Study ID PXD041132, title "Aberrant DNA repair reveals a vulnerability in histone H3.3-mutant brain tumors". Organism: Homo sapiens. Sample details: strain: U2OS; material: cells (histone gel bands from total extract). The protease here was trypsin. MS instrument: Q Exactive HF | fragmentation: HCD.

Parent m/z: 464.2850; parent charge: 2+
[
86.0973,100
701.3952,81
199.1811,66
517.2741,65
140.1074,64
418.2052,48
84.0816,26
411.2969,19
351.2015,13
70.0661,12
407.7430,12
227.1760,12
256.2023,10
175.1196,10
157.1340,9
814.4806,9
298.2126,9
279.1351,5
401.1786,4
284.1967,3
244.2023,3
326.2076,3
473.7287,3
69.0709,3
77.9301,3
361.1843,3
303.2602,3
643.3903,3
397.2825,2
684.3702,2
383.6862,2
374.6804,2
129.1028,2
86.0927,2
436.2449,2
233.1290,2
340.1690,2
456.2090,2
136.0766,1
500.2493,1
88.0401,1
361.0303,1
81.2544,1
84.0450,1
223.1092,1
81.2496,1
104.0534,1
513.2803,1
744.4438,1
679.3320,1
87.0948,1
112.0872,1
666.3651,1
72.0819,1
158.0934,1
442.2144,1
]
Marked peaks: immonium L/I (86.10), y6 (701.40), a2 (199.18), y5 (517.27), y4 (418.21), b3 (411.30), y6(2+) (351.20), y7(2+) (407.74), b2 (227.18), y1 (175.12), y7 (814.48), IK[Propionyl] internal (298.21), y4-NH3 (401.18), b5(2+) (284.20), y3 (361.18), IK[Propionyl]V internal (397.28), y6-NH3 (684.37), y5-NH3 (500.25), immonium E-H2O (84.05), immonium R-NH3 (112.09), immonium V (72.08), y1-NH3 (158.09)
Assignment: IIK[Propionyl]VGGER
Certainty: 90%
Mods: propionylation on K3
Formula: C41H74N12O12
Calculated monoisotopic mass: 926.5549 Da
Error: +0.6 ppm
Matched intensity: 72%
Protein: Actin-related protein 2 (ACTR2, P61160)
Species: Homo sapiens
Observed mass: 926.555 Da
Order not fixed by the main ion series: G6-E7